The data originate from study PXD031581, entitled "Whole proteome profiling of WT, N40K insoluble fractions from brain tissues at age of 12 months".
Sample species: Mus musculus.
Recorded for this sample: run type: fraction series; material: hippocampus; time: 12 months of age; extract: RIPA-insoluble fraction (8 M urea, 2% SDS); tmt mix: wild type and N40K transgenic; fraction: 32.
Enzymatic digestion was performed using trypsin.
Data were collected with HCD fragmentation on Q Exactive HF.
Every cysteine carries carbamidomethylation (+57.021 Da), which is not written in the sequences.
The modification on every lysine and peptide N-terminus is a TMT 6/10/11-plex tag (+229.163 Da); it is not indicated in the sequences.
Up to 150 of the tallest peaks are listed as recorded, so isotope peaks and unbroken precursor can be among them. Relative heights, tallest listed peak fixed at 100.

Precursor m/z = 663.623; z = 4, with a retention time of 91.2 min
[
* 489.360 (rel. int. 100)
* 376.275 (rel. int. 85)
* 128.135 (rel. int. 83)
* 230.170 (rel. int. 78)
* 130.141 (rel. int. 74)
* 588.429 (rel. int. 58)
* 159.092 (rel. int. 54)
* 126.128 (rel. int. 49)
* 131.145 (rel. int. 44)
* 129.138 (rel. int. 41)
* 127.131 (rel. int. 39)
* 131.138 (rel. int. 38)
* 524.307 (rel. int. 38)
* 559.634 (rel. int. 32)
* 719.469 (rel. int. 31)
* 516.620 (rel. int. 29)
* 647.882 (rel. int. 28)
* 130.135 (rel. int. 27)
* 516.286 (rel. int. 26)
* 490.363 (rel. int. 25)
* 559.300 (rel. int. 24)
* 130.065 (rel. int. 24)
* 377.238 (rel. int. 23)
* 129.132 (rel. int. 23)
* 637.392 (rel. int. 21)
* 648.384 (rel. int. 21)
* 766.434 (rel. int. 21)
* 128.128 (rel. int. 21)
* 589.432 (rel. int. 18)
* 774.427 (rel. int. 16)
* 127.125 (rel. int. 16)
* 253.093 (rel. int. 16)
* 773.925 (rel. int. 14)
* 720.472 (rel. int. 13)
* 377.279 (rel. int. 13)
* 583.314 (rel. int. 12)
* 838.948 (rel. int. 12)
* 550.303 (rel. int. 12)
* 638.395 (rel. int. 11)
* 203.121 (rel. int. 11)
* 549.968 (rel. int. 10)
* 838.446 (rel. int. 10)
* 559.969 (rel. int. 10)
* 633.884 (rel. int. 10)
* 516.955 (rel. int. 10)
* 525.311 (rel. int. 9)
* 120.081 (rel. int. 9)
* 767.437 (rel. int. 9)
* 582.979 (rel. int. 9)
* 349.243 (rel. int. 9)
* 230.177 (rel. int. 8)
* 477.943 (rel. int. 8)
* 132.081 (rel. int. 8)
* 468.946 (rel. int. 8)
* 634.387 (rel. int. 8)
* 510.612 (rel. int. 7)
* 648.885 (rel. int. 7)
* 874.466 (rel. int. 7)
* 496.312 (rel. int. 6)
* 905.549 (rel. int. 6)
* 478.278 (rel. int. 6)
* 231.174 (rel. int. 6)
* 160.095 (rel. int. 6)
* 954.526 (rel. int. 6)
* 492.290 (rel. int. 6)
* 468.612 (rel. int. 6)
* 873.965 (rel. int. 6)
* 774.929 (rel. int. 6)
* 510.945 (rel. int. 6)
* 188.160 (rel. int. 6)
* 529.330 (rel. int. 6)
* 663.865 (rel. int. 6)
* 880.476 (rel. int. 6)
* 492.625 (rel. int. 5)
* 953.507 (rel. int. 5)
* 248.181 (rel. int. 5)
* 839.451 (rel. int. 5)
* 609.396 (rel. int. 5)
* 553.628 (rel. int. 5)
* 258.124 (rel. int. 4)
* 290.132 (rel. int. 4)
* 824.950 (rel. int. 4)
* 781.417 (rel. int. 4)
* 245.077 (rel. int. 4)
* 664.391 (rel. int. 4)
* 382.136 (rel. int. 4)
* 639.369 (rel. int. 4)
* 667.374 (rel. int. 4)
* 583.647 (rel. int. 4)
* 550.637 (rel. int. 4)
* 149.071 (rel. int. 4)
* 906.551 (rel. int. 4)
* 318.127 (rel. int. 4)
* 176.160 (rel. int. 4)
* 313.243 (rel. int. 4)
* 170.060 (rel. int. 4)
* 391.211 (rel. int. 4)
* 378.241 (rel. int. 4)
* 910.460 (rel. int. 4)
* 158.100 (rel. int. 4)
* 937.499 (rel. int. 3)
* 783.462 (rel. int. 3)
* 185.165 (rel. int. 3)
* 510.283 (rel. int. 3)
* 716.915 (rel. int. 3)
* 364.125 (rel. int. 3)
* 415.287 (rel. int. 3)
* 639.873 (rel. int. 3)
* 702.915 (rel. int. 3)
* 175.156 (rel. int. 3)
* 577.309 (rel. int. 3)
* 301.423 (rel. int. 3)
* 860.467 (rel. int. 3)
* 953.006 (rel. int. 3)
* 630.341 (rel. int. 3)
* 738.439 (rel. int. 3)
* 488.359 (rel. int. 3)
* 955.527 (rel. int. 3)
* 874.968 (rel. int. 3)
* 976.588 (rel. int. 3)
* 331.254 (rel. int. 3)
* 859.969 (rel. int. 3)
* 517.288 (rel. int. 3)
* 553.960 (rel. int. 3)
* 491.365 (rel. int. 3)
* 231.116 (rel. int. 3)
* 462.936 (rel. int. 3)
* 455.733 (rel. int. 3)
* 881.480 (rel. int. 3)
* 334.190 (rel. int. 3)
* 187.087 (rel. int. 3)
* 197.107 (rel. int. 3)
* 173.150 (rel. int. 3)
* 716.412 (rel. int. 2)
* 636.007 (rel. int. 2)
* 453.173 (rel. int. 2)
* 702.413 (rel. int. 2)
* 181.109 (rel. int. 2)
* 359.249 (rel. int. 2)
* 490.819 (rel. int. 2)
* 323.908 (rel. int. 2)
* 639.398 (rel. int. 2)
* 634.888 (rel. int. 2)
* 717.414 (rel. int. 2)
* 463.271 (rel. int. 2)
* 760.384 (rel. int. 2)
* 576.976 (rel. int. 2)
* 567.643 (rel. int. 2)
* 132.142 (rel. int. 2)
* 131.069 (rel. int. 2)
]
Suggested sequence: FFLENGKHDEAWMVLK 0.99
Mods: only the fixed ones
Theoretical neutral mass: 2650.4550 Da
Matched intensity: 85%
Protein: Synaptic vesicle glycoprotein 2A (Sv2a, Q9JIS5)
Observed mass: 2650.463 Da
Residues whose order the peaks leave open: none
Annotated peaks: imm. F at 120.081 | tag reporter at 126.128 | tag reporter at 127.125 | tag reporter at 127.131 | tag reporter at 128.128 | tag reporter at 128.135 | tag reporter at 129.132 | tag reporter at 129.138 | tag reporter at 130.135 | tag reporter at 130.141 | tag reporter at 131.138 | tag reporter at 131.145 | tag reporter iso1 at 132.142 | imm. W at 159.092 | imm. W iso1 at 160.095 | MV-CO internal at 203.121 | intact tag at 230.170 | MV internal at 231.116 | intact tag iso1 at 231.174 | DE internal at 245.077 | HD internal at 253.093 | AW internal at 258.124 | WM-CO internal at 290.132 | WM internal at 318.127 | a1 at 349.243 | y1-NH3 at 359.249 | HDE-H2O internal at 364.125 | y1 at 376.275 | b1 at 377.238 | y1 iso1 at 377.279 | b1 iso1 at 378.241 | HDE internal at 382.136 | GK internal at 415.287 | HDEA internal at 453.173 | b8^3+ at 477.943 | b8^3+ iso1 at 478.278 | y2 at 489.360 | y2 iso1 at 490.363 | y2 iso2 at 491.365 | a2 at 496.312 | b9^3+ at 516.286 | b9^3+ iso1 at 516.620 | b9^3+ iso2 at 516.955 | b9^3+ iso3 at 517.288 | b2 at 524.307 | b2 iso1 at 525.311 | NGK internal at 529.330 | b10^3+ at 559.300 | b10^3+ iso1 at 559.634 | b10^3+ iso2 at 559.969 | b11^3+ at 582.979 | b11^3+ iso1 at 583.314 | b11^3+ iso2 at 583.647 | y3 at 588.429 | y3 iso1 at 589.432 | a3 at 609.396 | b3 at 637.392 | b3 iso1 at 638.395 | b7-NH3^2+ at 639.369 | b3 iso2 at 639.398 | b7-NH3^2+ iso1 at 639.873 | b7^2+ at 647.882 | b7^2+ iso1 at 648.384 | b7^2+ iso2 at 648.885 | GKHD internal at 667.374 | b8^2+ at 716.412 | b8^2+ iso1 at 716.915 | b8^2+ iso2 at 717.414 | y4 at 719.469 | y4 iso1 at 720.472 | a4 at 738.439 | b4 at 766.434 | b4 iso1 at 767.437 | b9^2+ at 773.925 | b9^2+ iso1 at 774.427 | b9^2+ iso2 at 774.929 | b10^2+ at 838.446 | b10^2+ iso1 at 838.948 | b10^2+ iso2 at 839.451 | b11^2+ at 873.965 | b11^2+ iso1 at 874.466 | b11^2+ iso2 at 874.968 | b5 at 880.476 | b5 iso1 at 881.480 | y5 at 905.549 | y5 iso1 at 906.551 | b6 at 937.499 | y6 at 976.588